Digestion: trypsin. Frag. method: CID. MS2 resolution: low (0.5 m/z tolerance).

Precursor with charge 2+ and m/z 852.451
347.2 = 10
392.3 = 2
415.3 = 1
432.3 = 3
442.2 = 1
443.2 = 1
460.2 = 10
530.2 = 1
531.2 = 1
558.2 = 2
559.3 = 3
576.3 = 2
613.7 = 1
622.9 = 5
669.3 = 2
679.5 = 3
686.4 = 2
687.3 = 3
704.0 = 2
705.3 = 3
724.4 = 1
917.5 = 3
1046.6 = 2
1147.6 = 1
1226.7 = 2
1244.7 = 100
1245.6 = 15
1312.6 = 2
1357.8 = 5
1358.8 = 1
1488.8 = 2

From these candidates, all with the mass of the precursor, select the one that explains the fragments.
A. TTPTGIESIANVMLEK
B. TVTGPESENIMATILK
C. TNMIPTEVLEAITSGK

Option C.

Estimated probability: 0.99
Annotated peaks: 392.3 (y4), 576.3 (y6), 705.3 (y7), 917.5 (y9), 1244.7 (y12), 622.9 (y12++), 1357.8 (y13), 679.5 (y13++), 347.2 (b3), 460.2 (b4), 1312.6 (b12), 558.2 (y6-H2O), 559.3 (y6-NH3), 687.3 (y7-H2O), 1226.7 (y12-H2O), 442.2 (b4-H2O), 432.3 (a4), 1245.6 (y12 iso1), 1358.8 (y13 iso1)